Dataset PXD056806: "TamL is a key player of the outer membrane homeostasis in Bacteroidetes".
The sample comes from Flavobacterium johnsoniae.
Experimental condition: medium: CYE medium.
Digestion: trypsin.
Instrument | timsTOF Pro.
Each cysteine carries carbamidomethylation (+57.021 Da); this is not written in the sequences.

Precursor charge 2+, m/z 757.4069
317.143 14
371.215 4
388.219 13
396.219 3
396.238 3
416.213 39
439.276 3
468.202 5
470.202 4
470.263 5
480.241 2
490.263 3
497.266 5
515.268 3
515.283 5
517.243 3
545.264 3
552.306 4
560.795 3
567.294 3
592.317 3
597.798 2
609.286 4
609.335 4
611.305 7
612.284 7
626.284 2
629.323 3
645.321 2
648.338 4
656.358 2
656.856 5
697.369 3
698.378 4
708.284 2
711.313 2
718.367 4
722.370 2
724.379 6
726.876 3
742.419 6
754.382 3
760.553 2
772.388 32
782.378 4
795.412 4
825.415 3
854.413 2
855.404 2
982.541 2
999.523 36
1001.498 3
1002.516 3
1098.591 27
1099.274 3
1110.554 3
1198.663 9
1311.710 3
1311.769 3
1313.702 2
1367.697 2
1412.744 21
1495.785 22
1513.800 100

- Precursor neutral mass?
  The expression (m/z − 1.00728) × 2 evaluates to 1512.799 Da.

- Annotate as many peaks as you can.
  552.306,y4
609.335,y5 +G
772.388,y6 +Y
999.523,y8 +NI
1098.591,y9 +V
1311.710,y11 +NV
656.358,y11²⁺
1412.744,y12 +T
317.143,b3 +TTN
416.213,b4 +V
515.283,b5 +V
629.323,b6 +N
742.419,b7 +I
1367.697,b12
592.317,y5-NH3
698.378,y12-NH3²⁺
497.266,b5-H2O
611.305,b6-H2O
388.219,a4
1513.800,precursor
490.263,int. VNIY

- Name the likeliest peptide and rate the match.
  TTNVVNIYGNYKK
Match confidence: 99%
Also possible: none in contention

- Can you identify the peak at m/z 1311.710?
  m/z 1311.710, ion y11, the last 11 residues (NVVNIYGNYKK), charge 1+.

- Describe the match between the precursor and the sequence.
  The calculated m/z equals 757.4041; accordingly, the error equals +3.7 ppm.

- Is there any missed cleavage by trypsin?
  1 missed: after K12.